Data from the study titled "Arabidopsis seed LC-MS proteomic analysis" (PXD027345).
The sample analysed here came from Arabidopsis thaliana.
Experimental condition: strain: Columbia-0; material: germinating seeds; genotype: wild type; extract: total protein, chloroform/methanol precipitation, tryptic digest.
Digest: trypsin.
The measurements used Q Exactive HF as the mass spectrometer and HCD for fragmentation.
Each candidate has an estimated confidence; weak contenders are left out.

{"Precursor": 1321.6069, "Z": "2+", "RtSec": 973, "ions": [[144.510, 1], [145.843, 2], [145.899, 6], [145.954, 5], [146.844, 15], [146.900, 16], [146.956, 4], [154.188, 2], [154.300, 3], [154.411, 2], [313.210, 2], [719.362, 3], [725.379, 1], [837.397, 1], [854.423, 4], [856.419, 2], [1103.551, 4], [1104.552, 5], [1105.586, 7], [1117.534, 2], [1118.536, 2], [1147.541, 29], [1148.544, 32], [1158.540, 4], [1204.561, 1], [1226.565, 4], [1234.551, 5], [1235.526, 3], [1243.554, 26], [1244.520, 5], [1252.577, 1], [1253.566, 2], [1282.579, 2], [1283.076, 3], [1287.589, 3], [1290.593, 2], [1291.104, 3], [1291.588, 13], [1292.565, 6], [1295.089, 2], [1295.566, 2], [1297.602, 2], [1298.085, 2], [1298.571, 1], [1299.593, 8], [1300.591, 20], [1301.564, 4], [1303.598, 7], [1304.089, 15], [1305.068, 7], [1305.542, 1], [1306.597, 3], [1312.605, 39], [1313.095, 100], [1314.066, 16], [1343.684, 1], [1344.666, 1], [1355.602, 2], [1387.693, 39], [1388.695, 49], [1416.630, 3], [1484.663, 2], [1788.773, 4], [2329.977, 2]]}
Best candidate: RRPGGGSGEGWEEESTNHPYHFR (confidence 0.90)
Modified residues: none; Formula: C113H160N38O37; Calculated monoisotopic mass: 2641.1807 Da; Precursor mass error: +7.0 ppm; Share of listed intensity explained: 37%; Cleavages seen: 10 of 22; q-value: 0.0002; Neutral mass: 2641.199 Da
Explained peaks:
ion	m/z
y5	719.362
y6	856.419
y9	1158.540
y10	1287.589
y11	1416.630
y14	1788.773
y21	2329.977
y22++	1243.554
b2	313.210
b8	725.379
b9	854.423
b12	1226.565
b13	1355.602
b14	1484.663
b22++	1234.551
b9-NH3	837.397
p-H2O++	1312.605
p-NH3++	1313.095